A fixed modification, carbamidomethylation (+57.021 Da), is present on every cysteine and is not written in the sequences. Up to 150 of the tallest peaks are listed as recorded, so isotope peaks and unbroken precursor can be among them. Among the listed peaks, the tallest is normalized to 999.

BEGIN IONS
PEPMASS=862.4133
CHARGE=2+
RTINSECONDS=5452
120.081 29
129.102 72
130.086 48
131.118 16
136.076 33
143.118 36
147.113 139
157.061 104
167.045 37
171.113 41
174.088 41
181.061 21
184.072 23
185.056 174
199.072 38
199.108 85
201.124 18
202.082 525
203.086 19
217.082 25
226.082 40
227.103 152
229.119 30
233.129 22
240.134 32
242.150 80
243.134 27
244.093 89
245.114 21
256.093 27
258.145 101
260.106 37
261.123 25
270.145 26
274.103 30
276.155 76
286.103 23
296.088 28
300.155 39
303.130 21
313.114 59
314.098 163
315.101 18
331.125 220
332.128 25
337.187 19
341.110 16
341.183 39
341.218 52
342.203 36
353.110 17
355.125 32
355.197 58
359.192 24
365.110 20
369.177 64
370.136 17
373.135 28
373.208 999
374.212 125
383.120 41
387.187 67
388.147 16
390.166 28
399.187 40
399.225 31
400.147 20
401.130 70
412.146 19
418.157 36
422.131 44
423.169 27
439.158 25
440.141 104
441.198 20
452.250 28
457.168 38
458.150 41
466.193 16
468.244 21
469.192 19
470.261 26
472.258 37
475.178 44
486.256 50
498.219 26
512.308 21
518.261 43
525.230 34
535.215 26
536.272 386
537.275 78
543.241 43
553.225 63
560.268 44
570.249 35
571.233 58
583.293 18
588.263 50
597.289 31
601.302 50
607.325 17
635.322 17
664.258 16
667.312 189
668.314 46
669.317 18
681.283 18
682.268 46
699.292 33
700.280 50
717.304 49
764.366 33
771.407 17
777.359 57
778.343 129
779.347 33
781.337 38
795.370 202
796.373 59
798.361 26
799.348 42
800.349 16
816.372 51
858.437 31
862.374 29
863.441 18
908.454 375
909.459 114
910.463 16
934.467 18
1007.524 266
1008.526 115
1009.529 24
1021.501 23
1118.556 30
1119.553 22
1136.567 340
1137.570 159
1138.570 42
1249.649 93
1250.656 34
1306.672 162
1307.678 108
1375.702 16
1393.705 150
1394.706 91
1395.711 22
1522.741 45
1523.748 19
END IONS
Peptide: SNESGLEVIQMYPEK
Probability: 99%
PTMs: none; Elemental formula: C74H118N18O27S; Calculated mass: 1722.8135 Da; Share of listed intensity explained: 83%; Protein: Apoptosis-inducing factor 1, mitochondrial (aifm1, A0A8C4I295); Protein's organism: Dicentrarchus labrax; Residues whose order the peaks leave open: S1-N2
Peaks accounted for: 373.208 is y3, 202.082 is b2, 536.272 is y4, 908.454 is y7, 1136.567 is y9, 1007.524 is y8, 331.125 is b3, 795.370 is y6, 667.312 is y5, 185.056 is b2-NH3, 314.098 is b3-NH3, 1306.672 is y11, 1137.570 is y9 isotope, 227.103 is int PE, 1393.705 is y12, 147.113 is y1, 778.343 is y6-NH3, 374.212 is y3 isotope, 1008.526 is y8 isotope, 909.459 is y7 isotope, 1307.678 is y11 isotope, 258.145 is y2-H2O, 1249.649 is y10, 1394.706 is y12 isotope, 244.093 is int NE, 199.108 is int PE-CO, 242.150 is int IQ, 537.275 is y4 isotope, 276.155 is y2, 129.102 is y1-H2O, 401.130 is b4-NH3, 387.187 is int ESGL, 313.114 is b3-H2O, 796.373 is y6 isotope, 571.233 is b6-NH3, 355.197 is y3-H2O, 777.359 is y6-H2O, 341.218 is int VIQ, 816.372 is b8, 700.280 is b7-NH3, 588.263 is b6, 717.304 is b7, 130.086 is y1-NH3, 668.314 is y5 isotope, 1522.741 is y13, 475.178 is b5, 560.268 is y9-NH3++, 518.261 is y4-H2O, 1138.570 is y9 2nd isotope, 799.348 is b8-NH3, 174.088 is a2, 458.150 is b5-NH3, 171.113 is int GL, 226.082 is int NE-H2O, 300.155 is int GLE, 457.168 is b5-H2O, 199.072 is int ES-H2O, 260.106 is int QM, 472.258 is int VIQM, 143.118 is int GL-CO, 418.157 is b4, 342.203 is int LEV, 570.249 is b6-H2O, 1250.656 is y10 isotope, 136.076 is immonium Y, 779.347 is y6-NH3 isotope, 699.292 is b7-H2O, 399.225 is int GLEV, 1118.556 is y9-H2O, 274.103 is int ESG, 229.119 is int EV, 390.166 is int YPE, 243.134 is int LE, 423.169 is int QMY, 256.093 is int ESG-H2O, 470.261 is int EVIQ, 798.361 is b8-H2O, 332.128 is b3 isotope, 217.082 is int ES, 261.123 is int YP, 1009.529 is y8 2nd isotope, 184.072 is b2-H2O, 233.129 is int YP-CO, 1395.711 is y12 2nd isotope, 1119.553 is y9-H2O isotope, 303.130 is a3, 400.147 is b4-H2O, 1523.748 is y13 isotope, 203.086 is b2 isotope, 315.101 is b3-NH3 isotope, 669.317 is y5 2nd isotope, 201.124 is int EV-CO, 1375.702 is y12-H2O, 910.463 is y7 2nd isotope, 800.349 is b8-NH3 isotope, 388.147 is int NESG

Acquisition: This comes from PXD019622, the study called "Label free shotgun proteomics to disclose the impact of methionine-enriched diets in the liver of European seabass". Species: Dicentrarchus labrax. Experimental condition: material: liver; time: 85 days of feeding. The peptides come from proteins digested with trypsin. The measurements were made on Q Exactive.